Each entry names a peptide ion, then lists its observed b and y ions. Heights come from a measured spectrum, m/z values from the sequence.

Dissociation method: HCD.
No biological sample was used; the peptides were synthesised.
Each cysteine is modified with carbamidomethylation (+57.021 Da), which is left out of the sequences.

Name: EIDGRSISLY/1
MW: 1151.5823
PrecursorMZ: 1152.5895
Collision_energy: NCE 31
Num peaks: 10
243.134 20 b2
295.165 10 y2
571.283 120 b5
658.315 50 b6
771.400 30 b7
795.436 999 y7
858.432 40 b8
910.463 30 y8
971.516 110 b9
1023.547 90 y9

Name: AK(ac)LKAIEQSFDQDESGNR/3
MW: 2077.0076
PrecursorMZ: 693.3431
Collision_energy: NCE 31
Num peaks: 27
175.119 70 y1
242.150 20 b2
289.162 20 y2
334.229 10 b6 2+
346.183 190 y3
355.234 160 b3
398.750 60 b7 2+
403.175 20 y7 2+
433.215 480 y4
462.779 20 b8 2+
483.329 240 b4
506.295 100 b9 2+
534.223 20 y9 2+
554.366 320 b5
562.258 539 y5
667.450 549 b6
677.285 809 y6
796.493 250 b7
805.344 559 y7
920.370 999 y8
924.551 160 b8
1011.583 200 b9
1067.439 370 y9
1154.471 360 y10
1158.652 20 b10
1273.679 80 b11
1282.529 50 y11

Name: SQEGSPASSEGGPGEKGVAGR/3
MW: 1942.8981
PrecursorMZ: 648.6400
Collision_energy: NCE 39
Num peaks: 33
175.119 110 y1
216.098 999 b2
232.140 150 y2
294.185 20 y6 2+
303.178 280 y3
345.140 140 b3
402.162 30 b4
402.246 90 y4
435.743 220 y9 2+
459.267 539 y5
464.254 150 y10 2+
489.194 30 b5
492.765 290 y11 2+
557.286 110 y12 2+
586.247 30 b6
587.362 470 y6
600.802 190 y13 2+
644.318 400 y14 2+
679.837 230 y15 2+
716.405 90 y7
728.363 579 y16 2+
771.879 50 y17 2+
773.426 130 y8
800.390 40 y18 2+
864.911 40 y19 2+
870.479 509 y9
927.501 340 y10
984.522 799 y11
1113.565 240 y12
1200.597 300 y13
1287.629 340 y14
1358.666 130 y15
1455.719 40 y16

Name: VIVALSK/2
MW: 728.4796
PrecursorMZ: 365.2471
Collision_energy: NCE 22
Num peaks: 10
147.113 10 y1
213.160 240 b2
234.145 80 y2
259.171 10 y5 2+
312.228 10 b3
315.713 20 y6 2+
347.229 50 y3
418.266 130 y4
517.334 999 y5
630.419 180 y6

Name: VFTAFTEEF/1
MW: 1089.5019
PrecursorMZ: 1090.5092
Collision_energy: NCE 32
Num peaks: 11
166.086 305 y1
247.144 999 b2
295.129 125 y2
348.192 902 b3
419.229 458 b4
424.171 42 y3
525.219 83 y4
566.297 125 b5
667.345 42 b6
672.288 42 y5
796.388 28 b7

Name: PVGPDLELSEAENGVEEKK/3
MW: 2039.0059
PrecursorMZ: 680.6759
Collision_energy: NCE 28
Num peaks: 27
147.113 101 y1
197.128 253 b2
254.150 51 b3
275.208 101 y2
402.217 63 y7 2+
466.230 38 b5
502.256 63 y9 2+
533.293 114 y4
579.314 38 b6
666.836 51 y12 2+
689.383 51 y6
708.356 215 b7
731.357 114 y13 2+
787.899 63 y14 2+
803.426 202 y7
821.440 126 b8
893.939 152 y16 2+
922.450 999 y17 2+
932.468 152 y8
971.984 240 y18 2+
1003.505 164 y9
1037.515 139 b10
1108.552 38 b11
1132.548 51 y10
1219.580 126 y11
1237.595 51 b12
1332.664 51 y12

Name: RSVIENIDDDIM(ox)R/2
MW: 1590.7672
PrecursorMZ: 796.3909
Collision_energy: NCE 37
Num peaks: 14
175.119 559 y1
244.140 70 b2
343.209 90 b3
435.238 130 y3
456.293 90 b4
550.265 90 y4
585.336 210 b5
665.292 80 y5
699.378 170 b6
812.462 100 b7
927.489 410 b8
1042.516 390 b9
1157.543 999 b10
1270.627 60 b11

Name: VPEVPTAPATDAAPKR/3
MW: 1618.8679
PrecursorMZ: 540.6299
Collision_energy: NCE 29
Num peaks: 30
175.119 30 y1
197.128 70 b2
200.637 10 y3 2+
236.156 10 y4 2+
271.674 40 y5 2+
326.171 370 b3
329.188 20 y6 2+
379.711 50 y7 2+
400.267 90 y3
425.239 150 b4
463.756 230 y9 2+
471.304 60 y4
499.275 110 y10 2+
542.341 90 y5
549.799 40 y11 2+
598.325 999 y12 2+
623.340 10 b6
647.859 160 y13 2+
657.368 100 y6
694.377 110 b7
712.381 40 y14 2+
758.416 100 y7
760.907 30 y15 2+
829.453 50 y8
862.467 30 b9
926.505 230 y9
997.543 40 y10
1078.542 10 b11
1098.590 20 y11
1195.643 20 y12

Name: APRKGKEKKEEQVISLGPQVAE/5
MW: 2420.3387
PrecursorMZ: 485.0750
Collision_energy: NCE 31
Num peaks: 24
148.060 679 y1
219.098 180 y2
319.708 20 b6 2+
448.277 10 b8 2+
470.600 100 b12 3+
503.623 490 b13 3+
541.318 230 b14 3+
543.277 120 y5
570.328 569 b15 3+
576.846 10 b10 2+
600.299 40 y6
608.023 160 b16 3+
627.030 999 b17 3+
641.367 20 b11 2+
659.381 50 b18 3+
702.067 130 b19 3+
705.397 110 b12 2+
713.383 10 y7
754.931 200 b13 2+
767.452 20 b7
811.473 160 b14 2+
854.989 140 b15 2+
911.531 120 b16 2+
940.042 220 b17 2+

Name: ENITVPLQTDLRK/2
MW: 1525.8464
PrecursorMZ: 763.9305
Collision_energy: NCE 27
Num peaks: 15
244.093 120 b2
357.177 70 b3
416.298 50 y3
458.225 70 b4
485.788 50 y8 2+
535.322 20 y9 2+
557.293 40 b5
585.846 20 y10 2+
632.373 20 y5
642.388 40 y11 2+
760.431 20 y6
873.515 20 y7
970.568 999 y8
1069.636 90 y9
1170.684 120 y10

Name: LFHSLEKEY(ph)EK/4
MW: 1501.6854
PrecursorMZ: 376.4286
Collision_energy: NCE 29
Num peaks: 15
147.113 759 y1
276.155 480 y2
364.192 90 b6 2+
388.665 400 y5 2+
414.852 989 y9 3+
453.186 120 y6 2+
463.874 669 y10 3+
485.251 70 b4
509.728 250 y7 2+
519.185 639 y3
553.244 999 y8 2+
621.774 410 y9 2+
648.228 749 y4
776.323 370 y5
905.365 250 y6